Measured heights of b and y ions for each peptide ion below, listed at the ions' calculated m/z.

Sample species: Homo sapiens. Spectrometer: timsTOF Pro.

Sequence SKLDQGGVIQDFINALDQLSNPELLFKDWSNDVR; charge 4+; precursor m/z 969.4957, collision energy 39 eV
571.296 77 b11++
590.289 42 y5
629.325 37 b6
785.415 99 b8
793.912 100 b15++
809.915 57 y13++
1088.537 50 y18++
1145.079 52 y19++
1237.619 43 y21++
1288.653 64 b12

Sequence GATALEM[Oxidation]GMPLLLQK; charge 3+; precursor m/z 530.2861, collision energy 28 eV
356.242 51 y6++
501.340 26 y4
588.312 65 y10++
614.424 59 y5
711.476 100 y6
747.334 5 b8
842.517 42 y7
899.538 30 y8

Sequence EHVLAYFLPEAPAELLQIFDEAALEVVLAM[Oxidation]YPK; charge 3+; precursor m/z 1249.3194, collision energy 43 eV
407.229 56 y3
550.298 100 b5
625.301 46 y5
713.362 74 b6
738.385 8 y6
897.477 97 b16++
973.514 86 b8
1178.649 60 y10
1270.647 42 b11

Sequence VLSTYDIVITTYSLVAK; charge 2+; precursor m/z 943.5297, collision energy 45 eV
517.334 68 y5
679.330 59 b6
680.398 43 y6
781.445 63 y7
995.577 100 y9
1322.757 29 y12

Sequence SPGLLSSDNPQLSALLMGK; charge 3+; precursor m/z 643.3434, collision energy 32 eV
335.175 19 y3
355.198 42 b4
448.259 47 y4
468.282 28 b5
529.307 52 y10++
555.314 30 b6
561.343 14 y5
632.380 19 y6
642.346 36 b7
719.412 100 y7
757.373 52 b8
832.496 81 y8
871.416 24 b9
960.555 25 y9
1057.607 27 y10

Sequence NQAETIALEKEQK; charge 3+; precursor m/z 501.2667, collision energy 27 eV
404.214 100 y3
423.240 70 y7++
443.188 26 b4
479.782 83 y8++
530.306 92 y9++
532.309 48 y4
544.236 74 b5
594.827 61 y10++
614.314 77 b11++
630.346 76 y11++
661.352 86 y5
728.357 62 b7
774.436 44 y6
845.473 49 y7
958.557 26 y8
1059.604 17 y9
1188.647 100 y10

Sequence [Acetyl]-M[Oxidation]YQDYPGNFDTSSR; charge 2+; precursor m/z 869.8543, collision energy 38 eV
353.117 10 b2
450.231 70 y4
596.202 79 b4
759.265 26 b5
883.390 61 y8
980.443 74 y9
1143.506 71 y10
1258.533 42 y11
1386.592 100 y12